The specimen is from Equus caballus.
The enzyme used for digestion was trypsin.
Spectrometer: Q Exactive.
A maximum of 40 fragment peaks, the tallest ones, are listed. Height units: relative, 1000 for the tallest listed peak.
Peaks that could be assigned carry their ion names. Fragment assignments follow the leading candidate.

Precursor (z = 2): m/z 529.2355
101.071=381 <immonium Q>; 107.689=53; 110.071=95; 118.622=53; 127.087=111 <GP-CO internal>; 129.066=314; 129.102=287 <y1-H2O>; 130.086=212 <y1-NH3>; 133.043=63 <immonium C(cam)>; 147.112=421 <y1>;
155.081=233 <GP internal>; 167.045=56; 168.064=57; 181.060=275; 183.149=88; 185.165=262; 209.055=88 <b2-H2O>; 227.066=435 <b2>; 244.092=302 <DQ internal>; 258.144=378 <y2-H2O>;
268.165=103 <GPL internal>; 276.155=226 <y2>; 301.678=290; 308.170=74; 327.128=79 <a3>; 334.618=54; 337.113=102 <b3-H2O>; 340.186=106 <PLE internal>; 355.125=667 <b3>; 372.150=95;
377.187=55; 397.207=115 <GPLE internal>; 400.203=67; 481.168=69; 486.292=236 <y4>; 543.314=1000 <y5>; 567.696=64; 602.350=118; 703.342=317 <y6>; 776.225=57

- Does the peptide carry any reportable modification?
  Reportable modification: yes; cyclisation to pyroglutamate on the N-terminus and carbamidomethylation on C4.

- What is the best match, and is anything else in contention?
  (pyro)-QDQC(cam)GPLEK (0.99)